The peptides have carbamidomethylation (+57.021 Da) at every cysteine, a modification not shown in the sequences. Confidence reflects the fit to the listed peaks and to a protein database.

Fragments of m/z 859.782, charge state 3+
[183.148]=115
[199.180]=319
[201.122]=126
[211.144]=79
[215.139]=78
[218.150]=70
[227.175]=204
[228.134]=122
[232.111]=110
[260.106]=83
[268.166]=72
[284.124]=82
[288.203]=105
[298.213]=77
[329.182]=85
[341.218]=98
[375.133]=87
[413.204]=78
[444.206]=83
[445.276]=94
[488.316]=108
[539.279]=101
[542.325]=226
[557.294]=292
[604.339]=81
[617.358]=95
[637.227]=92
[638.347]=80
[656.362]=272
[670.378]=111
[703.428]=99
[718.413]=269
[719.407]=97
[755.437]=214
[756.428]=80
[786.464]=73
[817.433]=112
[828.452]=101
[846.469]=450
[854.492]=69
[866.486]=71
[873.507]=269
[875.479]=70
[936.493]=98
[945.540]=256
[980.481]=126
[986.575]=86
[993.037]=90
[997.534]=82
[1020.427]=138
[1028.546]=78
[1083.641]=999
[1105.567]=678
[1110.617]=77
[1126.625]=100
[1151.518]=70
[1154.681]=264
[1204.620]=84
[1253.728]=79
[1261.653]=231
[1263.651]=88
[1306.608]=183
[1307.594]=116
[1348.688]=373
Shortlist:
1) LIATDGVFSM(ox)DGTVAPLSDIINLAK (confidence 0.90)
Formula: C114H189N27O38S
Calculated monoisotopic mass: 2576.3408 Da
Backbone bonds with an ion: 12 of 24
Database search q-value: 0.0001
Organism: Nasonia vitripennis
Residues the ladder does not order: T4-V7, S9-T13, D19-I21, N22-L23, A24-K25
Peaks accounted for:
- 199.18: a2
- 201.12: y2-17
- 218.15: y2
- 227.18: b2
- 268.17: VAP internal
- 298.21: b3
- 329.18: GTVA internal
- 341.22: IIN internal
- 413.20: PLSD internal
- 445.28: y4
- 542.33: y10^2
- 670.38: b7
- 786.46: y7
- 817.43: b8
- 873.51: y8
- 986.58: y9
- 1083.64: y10
- 1154.68: y11
- 1253.73: y12
- 1306.61: b13-18

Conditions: Organism(s): Nasonia vitripennis. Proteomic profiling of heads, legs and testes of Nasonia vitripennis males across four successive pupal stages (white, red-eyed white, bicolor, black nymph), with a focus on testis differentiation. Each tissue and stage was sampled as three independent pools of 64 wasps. Proteins were subjected to digestion with trypsin. Acquired on Q Exactive HF.